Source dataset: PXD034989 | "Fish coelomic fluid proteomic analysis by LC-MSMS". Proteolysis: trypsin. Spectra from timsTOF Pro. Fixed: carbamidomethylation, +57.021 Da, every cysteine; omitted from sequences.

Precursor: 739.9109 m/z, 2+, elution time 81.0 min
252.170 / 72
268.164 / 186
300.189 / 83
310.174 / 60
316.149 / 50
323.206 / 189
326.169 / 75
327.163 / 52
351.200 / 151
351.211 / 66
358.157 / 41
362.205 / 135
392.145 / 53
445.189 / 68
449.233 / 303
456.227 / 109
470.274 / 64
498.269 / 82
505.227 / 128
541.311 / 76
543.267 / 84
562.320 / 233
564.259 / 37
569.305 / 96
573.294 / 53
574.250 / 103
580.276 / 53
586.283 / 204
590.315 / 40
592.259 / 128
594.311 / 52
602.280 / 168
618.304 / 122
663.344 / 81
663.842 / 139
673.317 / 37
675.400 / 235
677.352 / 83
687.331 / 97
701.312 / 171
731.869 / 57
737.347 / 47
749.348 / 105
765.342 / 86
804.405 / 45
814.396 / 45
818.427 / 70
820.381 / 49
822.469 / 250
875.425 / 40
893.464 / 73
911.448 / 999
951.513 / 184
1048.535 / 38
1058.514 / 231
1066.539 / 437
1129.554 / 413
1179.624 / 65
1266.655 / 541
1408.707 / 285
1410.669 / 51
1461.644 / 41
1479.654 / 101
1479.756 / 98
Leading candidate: LVSLDEFLISTNK
ID confidence: 0.99
Modified residues: none; Formula: C67H111N15O22; Monoisotopic mass: 1477.8028 Da; Share of listed intensity explained: 34%; Neutral mass: 1477.807 Da; Order not shown by the fragments: L1-V2, T11-K13
Fragment ions: y3 362.205; y4 449.233; y5 562.320; y6 675.400; y7 822.469; y8 951.513; y9 1066.539; y10 1179.624; y10^2 590.315; y11 1266.655; b3 300.189; b7 804.405; y9-18 1048.535; int(SLD) 316.149; int(DEF) 392.145; int(SLDE) 445.189; int(LDEF) 505.227